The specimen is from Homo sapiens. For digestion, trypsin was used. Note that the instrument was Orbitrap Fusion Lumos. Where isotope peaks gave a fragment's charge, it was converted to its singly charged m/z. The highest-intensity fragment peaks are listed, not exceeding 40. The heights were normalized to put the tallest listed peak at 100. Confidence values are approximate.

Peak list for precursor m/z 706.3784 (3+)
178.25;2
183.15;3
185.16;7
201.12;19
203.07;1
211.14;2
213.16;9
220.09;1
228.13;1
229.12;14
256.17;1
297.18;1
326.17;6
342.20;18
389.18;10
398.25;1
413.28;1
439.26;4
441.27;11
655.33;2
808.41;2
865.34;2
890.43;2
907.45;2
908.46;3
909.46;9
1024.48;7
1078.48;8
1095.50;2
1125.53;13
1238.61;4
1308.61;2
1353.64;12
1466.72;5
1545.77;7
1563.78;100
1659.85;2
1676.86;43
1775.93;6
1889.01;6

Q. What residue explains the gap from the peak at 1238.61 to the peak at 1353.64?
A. The gap amounts to 115.03; the matching residue is aspartate (D) at residue mass 115.03.

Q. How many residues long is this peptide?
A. 20 amino acid residues.

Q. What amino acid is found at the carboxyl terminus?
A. K = lysine.

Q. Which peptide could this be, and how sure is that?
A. DILVLPLDLTDTGSHEAATK[Label:13C(6)15N(2)]
Posterior probability: 99%

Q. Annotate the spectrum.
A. 1563.78: y15+; 1676.86: y16+; 201.12: a2+; 342.20: b3+; 229.12: b2+; 1125.53: y11+; 1353.64: y13+; 441.27: b4+; 213.16: internal LV; 909.46: y9+; 1545.77: y15-H2O+; 185.16: internal LV-CO; 1024.48: y10+; 326.17: internal PLD; 1775.93: y17+; 1889.01: y18+; 1466.72: y14+; 439.26: internal LPLD; 1238.61: y12+; 183.15: internal LP-CO; 808.41: y8+; 211.14: internal LP; 655.33: internal PLDLTD; 256.17: y2+; 398.25: y4+; 413.28: a4+